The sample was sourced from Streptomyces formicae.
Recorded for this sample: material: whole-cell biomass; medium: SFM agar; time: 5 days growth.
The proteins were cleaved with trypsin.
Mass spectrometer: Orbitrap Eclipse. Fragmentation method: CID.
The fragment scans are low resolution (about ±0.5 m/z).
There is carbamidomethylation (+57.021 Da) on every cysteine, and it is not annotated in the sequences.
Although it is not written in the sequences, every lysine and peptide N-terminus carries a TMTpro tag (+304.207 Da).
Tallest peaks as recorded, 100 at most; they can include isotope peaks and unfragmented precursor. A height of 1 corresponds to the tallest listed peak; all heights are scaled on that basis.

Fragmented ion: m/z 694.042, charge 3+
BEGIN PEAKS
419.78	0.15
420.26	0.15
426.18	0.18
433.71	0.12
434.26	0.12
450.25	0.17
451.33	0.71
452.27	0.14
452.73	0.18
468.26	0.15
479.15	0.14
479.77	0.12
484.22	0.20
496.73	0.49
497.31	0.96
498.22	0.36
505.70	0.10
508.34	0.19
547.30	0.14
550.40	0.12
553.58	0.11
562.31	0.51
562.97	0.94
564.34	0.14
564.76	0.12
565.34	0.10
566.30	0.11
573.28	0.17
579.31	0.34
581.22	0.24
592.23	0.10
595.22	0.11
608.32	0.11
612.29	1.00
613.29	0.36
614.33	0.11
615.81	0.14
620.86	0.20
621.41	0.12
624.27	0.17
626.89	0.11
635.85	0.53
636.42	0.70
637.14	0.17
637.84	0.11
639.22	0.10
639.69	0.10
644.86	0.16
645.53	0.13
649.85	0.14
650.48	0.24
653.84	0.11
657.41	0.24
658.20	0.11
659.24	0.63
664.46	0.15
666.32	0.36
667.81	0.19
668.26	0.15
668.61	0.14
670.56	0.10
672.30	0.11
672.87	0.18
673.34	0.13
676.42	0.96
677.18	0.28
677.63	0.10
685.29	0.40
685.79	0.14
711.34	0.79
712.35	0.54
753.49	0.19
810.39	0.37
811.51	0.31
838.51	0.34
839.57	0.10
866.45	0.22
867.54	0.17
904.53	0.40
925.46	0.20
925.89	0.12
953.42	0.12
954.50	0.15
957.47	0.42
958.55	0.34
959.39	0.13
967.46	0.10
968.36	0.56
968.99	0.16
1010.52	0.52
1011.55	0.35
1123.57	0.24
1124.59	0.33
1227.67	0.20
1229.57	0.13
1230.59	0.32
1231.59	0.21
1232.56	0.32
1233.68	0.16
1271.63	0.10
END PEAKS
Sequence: YLDGLSGLFVVN(+0.98)AGHGR
ID confidence: near certain
Mods: deamidation on N12
Molecular formula: C88[13C]7H147N23[15N]2O27
Monoisotopic mass: 2079.1074 Da
Bond coverage: 10 of 16
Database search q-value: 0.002
Protein: Omega-amino acid--pyruvate aminotransferase (KY5_5809c, A0A291QH32)
Species: Streptomyces formicae
Observed mass: 2079.104 Da
Residues the ladder does not order: L2-G4, S6-G7, G14-R17
Peak assignments: [(612.29, "y6"), (497.31, "y5"), (676.42, "b10-H2O++"), (711.34, "y7"), (635.85, "b9++"), (1010.52, "b7"), (562.31, "b8++"), (957.47, "y9"), (685.29, "b10++"), (810.39, "y8"), (498.22, "y5 isotope"), (613.29, "y6 isotope"), (1011.55, "b7 isotope"), (1123.57, "b8"), (866.45, "b5"), (753.49, "b4"), (426.18, "y4"), (664.46, "y13++"), (468.26, "b1"), (479.15, "y9++ or y5-H2O"), (953.42, "b6 or b16++"), (595.22, "y6-NH3")]